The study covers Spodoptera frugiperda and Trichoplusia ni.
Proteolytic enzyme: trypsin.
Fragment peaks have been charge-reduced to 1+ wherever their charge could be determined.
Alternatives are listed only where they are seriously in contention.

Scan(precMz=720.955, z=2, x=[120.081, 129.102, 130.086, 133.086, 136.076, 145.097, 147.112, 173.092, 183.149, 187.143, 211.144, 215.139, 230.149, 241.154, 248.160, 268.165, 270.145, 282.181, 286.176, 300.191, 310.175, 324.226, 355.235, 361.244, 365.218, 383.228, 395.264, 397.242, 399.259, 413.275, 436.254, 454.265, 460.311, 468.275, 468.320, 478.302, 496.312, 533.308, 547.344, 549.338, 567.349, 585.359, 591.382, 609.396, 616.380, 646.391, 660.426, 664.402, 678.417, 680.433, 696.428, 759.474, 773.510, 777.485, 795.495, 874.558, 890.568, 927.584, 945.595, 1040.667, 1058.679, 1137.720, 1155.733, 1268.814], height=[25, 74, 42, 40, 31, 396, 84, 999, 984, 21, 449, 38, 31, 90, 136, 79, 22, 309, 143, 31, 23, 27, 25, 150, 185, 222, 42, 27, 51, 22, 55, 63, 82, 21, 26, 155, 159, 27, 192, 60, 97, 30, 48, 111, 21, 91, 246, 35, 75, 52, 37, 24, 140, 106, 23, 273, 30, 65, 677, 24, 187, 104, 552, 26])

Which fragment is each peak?
147.11  y1+
248.16  y2+
361.24  y3+
460.31  y4+
547.34  y5+
660.43  y6+
773.51  y7+
874.56  y8+
945.60  y9+
1058.68  y10+
1155.73  y11+
1268.81  y12+
173.09  b2+
286.18  b3+
383.23  b4+
496.31  b5+
567.35  b6+
129.10  y1-H2O+
130.09  y1-NH3+
230.15  y2-H2O+
927.58  y9-H2O+
1040.67  y10-H2O+
1137.72  y11-H2O+
268.17  b3-H2O+
365.22  b4-H2O+
478.30  b5-H2O+
549.34  b6-H2O+
145.10  a2+
355.24  a4+
468.32  a5+
183.15  internal LP-CO
187.14  internal TI-CO
211.14  internal LP
215.14  internal TI
282.18  internal ALP
300.19  internal LSV
324.23  internal LPI
395.26  internal ALPI
399.26  internal IATI
413.28  internal ILSV
609.40  internal PIATIL

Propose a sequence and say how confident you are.
TALPIATILSVLTK (0.99)

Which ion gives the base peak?
m/z 173.092, ion b2+, the first 2 residues (TA), charge 1+.